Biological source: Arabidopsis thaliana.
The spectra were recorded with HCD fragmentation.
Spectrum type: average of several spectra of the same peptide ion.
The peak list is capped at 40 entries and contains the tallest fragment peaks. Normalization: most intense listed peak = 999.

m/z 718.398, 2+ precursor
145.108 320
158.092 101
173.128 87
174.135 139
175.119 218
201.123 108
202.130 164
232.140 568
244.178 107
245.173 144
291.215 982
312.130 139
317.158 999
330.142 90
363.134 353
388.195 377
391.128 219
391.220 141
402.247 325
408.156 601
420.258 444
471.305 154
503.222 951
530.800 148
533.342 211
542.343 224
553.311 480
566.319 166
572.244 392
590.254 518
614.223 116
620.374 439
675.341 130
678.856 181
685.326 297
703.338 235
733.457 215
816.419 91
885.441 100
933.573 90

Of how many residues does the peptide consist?
11 residues in total.

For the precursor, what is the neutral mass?
Neutral mass: 1434.781 Da; formula: (m/z − 1.00728) × 2.

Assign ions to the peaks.
* 291.215 = y1
* 420.258 = y2
* 533.342 = y3
* 620.374 = y4
* 733.457 = y5
* 933.573 = y7
* 202.130 = b1
* 317.158 = b2
* 388.195 = b3
* 503.222 = b4
* 590.254 = b5
* 703.338 = b6
* 816.419 = b7
* 402.247 = y2-H2O
* 572.244 = b5-H2O
* 685.326 = b6-H2O
* 885.441 = b8-H2O
* 174.135 = a1
* 675.341 = a6
* 173.128 = int. SL-CO
* 201.123 = int. SL
* 145.108 = intact tag

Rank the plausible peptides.
(+144.10)-GDADSLLSLEK(+144.10) 0.99

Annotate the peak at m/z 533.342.
m/z 533.342: y3, the last 3 residues (LEK), charge 1+.

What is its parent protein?
Photosynthetic NDH subunit of subcomplex B 1, chloroplastic (PNSB1, Q9S9N6), residues 323 to 333.